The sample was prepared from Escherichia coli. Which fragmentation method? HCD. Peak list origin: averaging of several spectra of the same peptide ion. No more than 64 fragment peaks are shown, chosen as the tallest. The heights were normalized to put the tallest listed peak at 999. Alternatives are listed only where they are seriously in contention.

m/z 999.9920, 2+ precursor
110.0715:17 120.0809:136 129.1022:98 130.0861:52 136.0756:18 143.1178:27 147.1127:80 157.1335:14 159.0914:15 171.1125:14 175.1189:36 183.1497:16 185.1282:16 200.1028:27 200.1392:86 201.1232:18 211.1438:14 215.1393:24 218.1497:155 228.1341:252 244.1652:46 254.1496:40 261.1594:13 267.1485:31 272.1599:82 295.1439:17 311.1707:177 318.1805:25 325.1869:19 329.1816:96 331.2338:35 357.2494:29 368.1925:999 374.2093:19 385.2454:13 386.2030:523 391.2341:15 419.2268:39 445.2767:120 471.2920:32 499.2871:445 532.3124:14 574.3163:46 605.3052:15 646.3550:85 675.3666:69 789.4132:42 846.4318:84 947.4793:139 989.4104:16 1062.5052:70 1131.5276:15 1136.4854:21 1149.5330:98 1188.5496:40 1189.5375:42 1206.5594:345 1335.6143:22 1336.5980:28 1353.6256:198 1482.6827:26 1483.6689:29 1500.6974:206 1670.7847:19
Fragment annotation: y1 (147.1127) | y2 (218.1497) | y3 (331.2338) | y4 (445.2767) | y5 (574.3163) | y6 (675.3666) | y7 (789.4132) | y8 (846.4318) | y9 (947.4793) | y10 (1062.5052) | y11 (1149.5330) | y12 (1206.5594) | y13 (1353.6256) | y14 (1500.6974) | b2 (228.1341) | b3 (329.1816) | b4 (386.2030) | b5 (499.2871) | b6 (646.3550) | y1-H2O (129.1022) | y1-NH3 (130.0861) | y2-NH3 (201.1232) | y11-H2O (1131.5276) | y12-H2O (1188.5496) | y12-NH3 (1189.5375) | y13-H2O (1335.6143) | y13-NH3 (1336.5980) | y14-H2O (1482.6827) | y14-NH3 (1483.6689) | b3-H2O (311.1707) | b4-H2O (368.1925) | a2 (200.1392) | a5 (471.2920) | int. GI-CO (143.1178) | int. IA-CO (157.1335) | int. GI (171.1125) | int. IA (185.1282) | int. IT (215.1393) | int. ITG-H2O (254.1496) | int. IF (261.1594) | int. FF-CO (267.1485) | int. ITG (272.1599) | int. FF (295.1439) | int. GIF (318.1805) | int. ITGI (385.2454) | int. TGIF (419.2268) | imm F (120.0809)
Peptide matches:
1. [Carbamyl]-AITGIFFGSDTGNTENIAK, almost certain, 99%
Monoisotopic mass: 1997.9694 Da; Share of listed intensity explained: 94%; Protein: Flavodoxin 1 (fldA, P61949); Location: 2-20; Order taken from the database: A1-I2